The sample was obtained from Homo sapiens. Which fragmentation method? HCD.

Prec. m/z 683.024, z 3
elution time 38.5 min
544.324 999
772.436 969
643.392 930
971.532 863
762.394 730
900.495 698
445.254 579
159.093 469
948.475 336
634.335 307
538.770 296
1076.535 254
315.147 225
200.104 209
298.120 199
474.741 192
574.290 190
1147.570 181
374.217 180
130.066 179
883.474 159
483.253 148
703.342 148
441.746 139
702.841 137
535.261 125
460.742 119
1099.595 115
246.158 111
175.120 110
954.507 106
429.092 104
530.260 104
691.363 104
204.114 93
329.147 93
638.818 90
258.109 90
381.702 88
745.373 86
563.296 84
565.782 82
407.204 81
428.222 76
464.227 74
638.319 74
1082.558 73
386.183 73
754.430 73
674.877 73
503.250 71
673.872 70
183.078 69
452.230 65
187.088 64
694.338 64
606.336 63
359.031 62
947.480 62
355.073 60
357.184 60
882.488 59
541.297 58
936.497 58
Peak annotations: 175.120 y1 +R | 246.158 y2 +A | 374.217 y3 +Q | 445.254 y4 +A | 544.324 y5 +V | 643.392 y6 +V | 772.436 y7 +E | 900.495 y8 +Q | 971.532 y9 +A | 1099.595 y10 +Q | 407.204 b4 | 535.261 b5 +Q | 634.335 b6 +V | 762.394 b7 +Q | 381.702 b7++ | 948.475 b8 +W | 474.741 b8++ | 1076.535 b9 +Q | 538.770 b9++ | 1147.570 b10 +A | 574.290 b10++ | 638.319 b11++ +Q | 702.841 b12++ +E | 754.430 y7-H2O | 882.488 y8-H2O | 883.474 y8-NH3 | 441.746 y8-H2O++ | 954.507 y9-NH3 | 1082.558 y10-NH3 | 541.297 y10-H2O++ | 745.373 b7-NH3 | 530.260 b9-NH3++ | 565.782 b10-NH3++ | 606.336 a6 | 200.104 int QA | 258.109 int QE | 315.147 int QW | 329.147 int AQE | 386.183 int WQA | 464.227 int PTHQ | 563.296 int PTHQV | 159.093 imm. W | 638.818 b11++ 13C | 703.342 b12++ 13C
Match: APTHQVQWQAQEVVAQAR - 0.99
Modified residues: none | Bonds covered: 14 of 17 | Precursor neutral mass: 2046.050 Da | Residues the ladder does not order: A1-H4